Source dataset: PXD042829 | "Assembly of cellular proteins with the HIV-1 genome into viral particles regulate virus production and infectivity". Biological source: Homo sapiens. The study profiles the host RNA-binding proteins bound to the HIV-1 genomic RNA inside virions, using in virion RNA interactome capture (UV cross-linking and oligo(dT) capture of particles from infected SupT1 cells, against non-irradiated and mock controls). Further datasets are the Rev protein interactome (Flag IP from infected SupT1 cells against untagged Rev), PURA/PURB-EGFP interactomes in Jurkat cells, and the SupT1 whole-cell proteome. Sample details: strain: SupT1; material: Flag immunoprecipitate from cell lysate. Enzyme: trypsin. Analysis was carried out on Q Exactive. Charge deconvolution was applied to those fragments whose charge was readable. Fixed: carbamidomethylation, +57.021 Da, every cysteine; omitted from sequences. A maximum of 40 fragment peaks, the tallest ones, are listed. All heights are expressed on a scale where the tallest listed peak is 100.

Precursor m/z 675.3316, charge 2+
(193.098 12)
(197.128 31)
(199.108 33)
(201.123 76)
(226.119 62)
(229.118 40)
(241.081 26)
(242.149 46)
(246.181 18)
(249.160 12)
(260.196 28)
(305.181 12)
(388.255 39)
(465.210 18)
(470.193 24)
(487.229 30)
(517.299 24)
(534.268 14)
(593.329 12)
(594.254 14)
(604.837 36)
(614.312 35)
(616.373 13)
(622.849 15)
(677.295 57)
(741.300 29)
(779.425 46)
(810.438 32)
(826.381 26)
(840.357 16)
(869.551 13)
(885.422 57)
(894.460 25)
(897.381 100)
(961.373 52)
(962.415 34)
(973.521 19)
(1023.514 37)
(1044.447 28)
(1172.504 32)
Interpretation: TPQEDYVEAAVK
Est. probability: 0.99
Other candidates: none
Formula: C59H92N14O22; Calculated mass: 1348.6511 Da; Precursor mass error: -1.8 ppm; Explained intensity: 25%; Cleavages seen: 8 of 11; Protein: Pre-mRNA-splicing factor ATP-dependent RNA helicase PRP16 (DHX38, Q92620); Protein positions: 718-729; Neutral mass: 1348.649 Da
Assigned peaks: {"199.108": "b(2)", "242.149": "int(AAV)", "246.181": "y(2)", "388.255": "y(4)", "517.299": "y(5)", "616.373": "y(6)", "779.425": "y(7)", "894.460": "y(8)", "962.415": "b(8)", "1023.514": "y(9)"}